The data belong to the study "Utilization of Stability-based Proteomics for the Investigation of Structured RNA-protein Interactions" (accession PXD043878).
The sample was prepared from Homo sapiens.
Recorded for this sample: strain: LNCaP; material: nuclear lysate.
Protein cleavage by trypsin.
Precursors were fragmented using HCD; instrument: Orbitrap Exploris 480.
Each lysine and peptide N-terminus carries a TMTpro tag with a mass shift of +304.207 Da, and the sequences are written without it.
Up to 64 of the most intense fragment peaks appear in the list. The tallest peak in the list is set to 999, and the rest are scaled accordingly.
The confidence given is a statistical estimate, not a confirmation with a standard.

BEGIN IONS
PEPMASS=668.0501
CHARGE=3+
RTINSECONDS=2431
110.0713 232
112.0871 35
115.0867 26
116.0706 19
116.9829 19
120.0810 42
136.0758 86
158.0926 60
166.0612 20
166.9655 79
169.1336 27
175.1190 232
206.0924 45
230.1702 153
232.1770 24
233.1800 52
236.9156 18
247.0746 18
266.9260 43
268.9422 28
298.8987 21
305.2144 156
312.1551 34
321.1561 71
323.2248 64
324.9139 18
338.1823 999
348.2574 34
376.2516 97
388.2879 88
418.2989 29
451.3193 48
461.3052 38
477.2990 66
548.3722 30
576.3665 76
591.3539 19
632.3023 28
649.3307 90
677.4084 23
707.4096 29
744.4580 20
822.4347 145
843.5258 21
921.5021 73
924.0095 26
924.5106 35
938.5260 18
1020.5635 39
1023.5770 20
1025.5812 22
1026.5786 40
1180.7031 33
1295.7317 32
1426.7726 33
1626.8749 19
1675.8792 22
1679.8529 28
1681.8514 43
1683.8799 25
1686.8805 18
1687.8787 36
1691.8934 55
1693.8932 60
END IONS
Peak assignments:
175.1190  y1 +R
338.1823  y2 +Y
649.3307  y5 +PVD
1180.7031  y7 +VK
1295.7317  y8 +D
1426.7726  y9 +M
1626.8749  y11 +TV
376.2516  b1 +A
477.2990  b2 +T
576.3665  b3 +V
707.4096  b4 +M
822.4347  b5 +D
921.5021  b6 +V
677.4084  b7++ +K
158.0926  y1-NH3
321.1561  y2-NH3
632.3023  y5-NH3
348.2574  a1
548.3722  a3
247.0746  MD internal
312.1551  PVD internal
744.4580  DVKP internal
112.0871  R-NH3 immonium
136.0758  Y immonium
305.2144  cleaved tag
Peptide call: ATVMDVKPVDYR (99%)
Molecular formula: C77[13C]14H150N18[15N]4O25S
Monoisotopic mass: 2001.1214 Da
Error: +3.5 ppm
Share of listed intensity explained: 60%
Protein: Replication protein A 70 kDa DNA-binding subunit (RPA1, P27694)
Protein positions: 589-600
Organism: Homo sapiens
Order not fixed by the main ion series: P8-D10